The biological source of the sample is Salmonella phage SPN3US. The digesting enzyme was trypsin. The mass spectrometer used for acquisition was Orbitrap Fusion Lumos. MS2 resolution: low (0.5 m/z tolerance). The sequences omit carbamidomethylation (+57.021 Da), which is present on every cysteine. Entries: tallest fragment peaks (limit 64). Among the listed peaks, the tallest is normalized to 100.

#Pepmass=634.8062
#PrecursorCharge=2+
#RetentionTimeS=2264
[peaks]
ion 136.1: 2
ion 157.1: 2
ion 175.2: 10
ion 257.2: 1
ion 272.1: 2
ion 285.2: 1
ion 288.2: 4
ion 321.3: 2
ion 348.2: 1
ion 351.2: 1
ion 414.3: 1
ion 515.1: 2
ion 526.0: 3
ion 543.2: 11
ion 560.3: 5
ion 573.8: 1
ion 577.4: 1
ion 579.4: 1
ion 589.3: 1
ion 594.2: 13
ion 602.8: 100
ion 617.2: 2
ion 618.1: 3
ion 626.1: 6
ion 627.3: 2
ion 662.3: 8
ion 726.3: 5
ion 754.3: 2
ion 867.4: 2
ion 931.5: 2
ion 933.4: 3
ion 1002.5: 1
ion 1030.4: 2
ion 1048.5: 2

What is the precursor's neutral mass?
The value is 1267.598 Da, the product of (m/z − 1.00728) and 2.

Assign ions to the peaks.
175.2 -> y1 | 726.3 -> y5 | 272.1 -> b2 | 543.2 -> b5 | 321.3 -> y2-NH3 | 515.1 -> a5 | 662.3 -> a6 | 136.1 -> Y immonium

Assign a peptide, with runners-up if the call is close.
RDVGDM(+15.99)QLYR
Confidence: 0.99

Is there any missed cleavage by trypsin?
1 found, after R1.